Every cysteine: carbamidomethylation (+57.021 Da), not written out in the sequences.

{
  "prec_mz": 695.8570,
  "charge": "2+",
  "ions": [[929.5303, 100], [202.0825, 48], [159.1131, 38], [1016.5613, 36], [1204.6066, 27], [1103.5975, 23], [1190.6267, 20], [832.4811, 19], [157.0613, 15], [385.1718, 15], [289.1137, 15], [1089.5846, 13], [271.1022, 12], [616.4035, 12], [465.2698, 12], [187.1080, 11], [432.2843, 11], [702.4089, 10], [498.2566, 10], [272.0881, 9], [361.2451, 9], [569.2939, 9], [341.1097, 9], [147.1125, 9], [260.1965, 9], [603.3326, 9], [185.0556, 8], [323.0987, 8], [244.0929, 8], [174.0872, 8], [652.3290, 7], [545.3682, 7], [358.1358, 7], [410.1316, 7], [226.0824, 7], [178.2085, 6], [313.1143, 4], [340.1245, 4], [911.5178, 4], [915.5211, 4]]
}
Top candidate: SVDSSNVVLDDIK - secure
Mods: none
Chemical formula: C58H99N15O24
Calculated mass: 1389.6987 Da
Matched intensity: 27%
Bond coverage: 8 of 12
Protein: Protein split ends isoform X1 (LOC113492996, A0A7E5VE49)
Position in protein: 2183-2195
Precursor neutral mass: 1389.699 Da
Order taken from the database: N6-V7, L9-D11
Fragment matches: 147.1125: y1; 159.1131: a2; 187.1080: b2; 260.1965: y2; 271.1022: int SSN-H2O; 289.1137: int SSN; 603.3326: y5; 652.3290: y12++; 702.4089: y6; 915.5211: y8; 1089.5846: y10; 1204.6066: y11

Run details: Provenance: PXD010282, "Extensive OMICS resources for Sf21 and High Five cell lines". Species listed for the study: Spodoptera frugiperda and Trichoplusia ni. Sample details: strain: High Five; material: cells; extract: tryptic peptides, high pH reversed-phase prefractionated; method: MaxQuant Andromeda peak list, HCD FTMS. Proteins were proteolysed with trypsin. Processing: isotope clusters collapsed and converted to charge 1; other peaks left as measured.